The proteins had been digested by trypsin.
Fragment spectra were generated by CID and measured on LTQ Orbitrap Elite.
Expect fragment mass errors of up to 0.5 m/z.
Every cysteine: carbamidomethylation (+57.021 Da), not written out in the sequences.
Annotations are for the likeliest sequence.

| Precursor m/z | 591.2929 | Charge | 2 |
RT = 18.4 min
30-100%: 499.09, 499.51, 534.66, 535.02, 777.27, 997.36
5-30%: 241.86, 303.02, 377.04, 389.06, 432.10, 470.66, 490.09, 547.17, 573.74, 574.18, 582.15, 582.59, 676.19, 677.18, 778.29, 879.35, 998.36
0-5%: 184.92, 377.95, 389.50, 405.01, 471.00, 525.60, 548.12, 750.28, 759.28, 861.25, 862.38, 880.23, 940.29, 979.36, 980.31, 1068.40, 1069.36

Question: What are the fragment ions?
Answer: 499.09 (y8++) | 534.66 (y9++) | 777.27 (y6+) | 997.36 (y8+) | 582.15 (precursor-H2O++) | 303.02 (y2+) | 998.36 (y8+ isotope) | 676.19 (y5+) | 377.04 (a4+) | 778.29 (y6+ isotope) | 490.09 (y8-H2O++) | 547.17 (y4+) | 389.06 (y6++) | 470.66 (y7++) | 879.35 (b8+) | 432.10 (y3+) | 677.18 (y5+ isotope) | 1068.40 (y9+) | 184.92 (b2+) | 1069.36 (y9+ isotope) | 750.28 (b7+) | 405.01 (b4+) | 940.29 (y7+) | 548.12 (y4+ isotope) | 525.60 (y9-H2O++) | 861.25 (b8-H2O+) | 759.28 (y6-H2O+) | 880.23 (b8+ isotope)

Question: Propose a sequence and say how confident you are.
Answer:
  IAGYTEDEKR - 99%

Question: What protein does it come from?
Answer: Lon protease (lon, A0A154INL1, Rhizobium leguminosarum), residues 492 to 501 (shared; other genes: 1).

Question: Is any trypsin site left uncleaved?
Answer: 1, located after K9.

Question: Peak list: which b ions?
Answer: b2, b4, b7 and b8.

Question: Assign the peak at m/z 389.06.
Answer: m/z 389.06 corresponds to y6++, i.e. the last 6 residues (TEDEKR), charge 2+.